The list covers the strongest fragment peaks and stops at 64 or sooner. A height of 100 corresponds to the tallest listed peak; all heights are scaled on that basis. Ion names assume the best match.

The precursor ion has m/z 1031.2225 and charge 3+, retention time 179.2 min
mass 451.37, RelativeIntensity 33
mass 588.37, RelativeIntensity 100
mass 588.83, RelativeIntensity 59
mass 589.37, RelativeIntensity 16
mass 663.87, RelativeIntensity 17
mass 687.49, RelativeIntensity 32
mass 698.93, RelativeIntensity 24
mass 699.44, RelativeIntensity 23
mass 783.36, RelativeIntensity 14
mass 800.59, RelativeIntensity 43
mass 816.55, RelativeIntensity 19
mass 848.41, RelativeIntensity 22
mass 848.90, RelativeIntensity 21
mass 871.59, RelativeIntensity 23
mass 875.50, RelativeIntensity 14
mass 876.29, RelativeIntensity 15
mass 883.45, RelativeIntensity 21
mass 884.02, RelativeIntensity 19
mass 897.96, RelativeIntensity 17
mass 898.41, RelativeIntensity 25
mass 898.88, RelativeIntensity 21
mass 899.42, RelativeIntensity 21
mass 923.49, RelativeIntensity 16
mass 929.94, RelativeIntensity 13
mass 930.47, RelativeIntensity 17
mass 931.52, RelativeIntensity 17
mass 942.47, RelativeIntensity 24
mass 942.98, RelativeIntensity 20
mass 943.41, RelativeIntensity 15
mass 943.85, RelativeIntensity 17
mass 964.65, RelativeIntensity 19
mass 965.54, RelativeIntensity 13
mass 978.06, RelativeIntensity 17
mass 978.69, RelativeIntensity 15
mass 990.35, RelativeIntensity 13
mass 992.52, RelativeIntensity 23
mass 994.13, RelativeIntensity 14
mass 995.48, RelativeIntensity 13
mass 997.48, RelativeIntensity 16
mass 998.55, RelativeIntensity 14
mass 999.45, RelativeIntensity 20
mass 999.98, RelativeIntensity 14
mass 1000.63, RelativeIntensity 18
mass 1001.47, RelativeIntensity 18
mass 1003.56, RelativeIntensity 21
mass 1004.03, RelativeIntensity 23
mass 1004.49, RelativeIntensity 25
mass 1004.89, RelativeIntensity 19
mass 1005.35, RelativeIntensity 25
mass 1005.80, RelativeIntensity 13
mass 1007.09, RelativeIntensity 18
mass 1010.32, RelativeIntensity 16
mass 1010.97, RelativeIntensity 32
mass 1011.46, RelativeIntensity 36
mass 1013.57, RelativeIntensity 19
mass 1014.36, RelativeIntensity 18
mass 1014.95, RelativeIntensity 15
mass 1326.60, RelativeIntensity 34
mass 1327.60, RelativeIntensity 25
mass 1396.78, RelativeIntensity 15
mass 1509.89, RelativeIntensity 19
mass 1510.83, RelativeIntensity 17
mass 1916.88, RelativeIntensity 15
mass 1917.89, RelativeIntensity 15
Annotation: 451.37: y1+ | 816.55: y4+ | 931.52: y5+ | 588.37: y7++ | 1326.60: y8+ | 663.87: y8++ | 848.41: y11++ | 929.94: y12++ | 994.13: y13++ | 800.59: b5+ | 871.59: b6+ | 1396.78: b10+ | 698.93: b10++ | 1509.89: b11+ | 883.45: b13++ | 1916.88: b14+ | 687.49: y3+ or b4+ | 1327.60: y8+ isotope | 1510.83: b11+ isotope | 1917.89: b14+ isotope
Ranking:
1. (+304.21)-GLVLIAFSQYLQQC(+47.98)PFDEHVK(+304.21) (90%)
Theoretical neutral mass: 3090.6345 Da; Explained intensity: 38%; Protein match: Albumin (ALB, P02769); Species: Bos taurus; Precursor neutral mass: 3090.646 Da; Order not shown by the fragments: G1-I5, F7-S8, P15-F16, E18-V20

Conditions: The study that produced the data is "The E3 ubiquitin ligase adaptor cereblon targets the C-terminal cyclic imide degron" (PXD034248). The biological source of the sample is Homo sapiens. Proteins were cut into peptides with trypsin. Fragmentation mode: CID. Expect fragment mass errors of up to 0.5 m/z.